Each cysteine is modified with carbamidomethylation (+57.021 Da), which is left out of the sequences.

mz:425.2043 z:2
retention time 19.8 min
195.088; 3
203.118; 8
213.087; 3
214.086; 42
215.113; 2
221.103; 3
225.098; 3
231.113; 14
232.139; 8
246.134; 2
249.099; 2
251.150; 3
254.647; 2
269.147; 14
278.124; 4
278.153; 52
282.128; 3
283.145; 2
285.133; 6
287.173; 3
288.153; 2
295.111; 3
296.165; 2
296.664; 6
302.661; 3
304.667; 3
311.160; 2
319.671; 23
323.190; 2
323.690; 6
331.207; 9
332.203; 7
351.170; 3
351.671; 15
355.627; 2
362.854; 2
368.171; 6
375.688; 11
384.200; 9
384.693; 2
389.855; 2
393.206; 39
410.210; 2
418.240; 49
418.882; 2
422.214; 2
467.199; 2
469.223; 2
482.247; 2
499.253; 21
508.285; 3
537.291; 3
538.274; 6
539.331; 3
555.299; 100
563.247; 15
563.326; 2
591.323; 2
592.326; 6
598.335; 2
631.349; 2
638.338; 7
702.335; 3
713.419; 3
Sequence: FM[Oxidation]HSVGR - very strong
Formula: C36H56N12O10S | Mass error: -2.7 ppm | Bonds covered: 5 of 6 | Stretches of unproven order: G6-R7
Peak identities: y(2)-NH3+ (215.113); internal HS (225.098); b(2)-CH4SO+ (231.113); y(2)+ (232.139); y(5)-H2O++ (269.147); y(5)++ (278.153); b(2)+ (295.111); y(6)-CH4SO++ (319.671); y(3)+ (331.207); y(6)++ (351.671); b(3)-CH4SO+ (368.171); prec-CH4SO++ (393.206); y(4)+ (418.240); y(5)-H2O+ (537.291); y(5)-NH3+ (538.274); y(5)+ (555.299); y(6)-CH4SO+ (638.338); y(6)+ (702.335)

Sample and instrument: The biological source of the sample is Homo sapiens. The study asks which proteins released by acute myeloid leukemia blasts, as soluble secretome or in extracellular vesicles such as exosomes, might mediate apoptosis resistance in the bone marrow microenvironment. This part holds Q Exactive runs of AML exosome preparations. The sample: material: exosomes (extracellular vesicles) from AML blasts; clinical group: acute myeloid leukemia; method: LC-MS/MS, Q Exactive. The peptides come from proteins digested with trypsin. These are HCD spectra.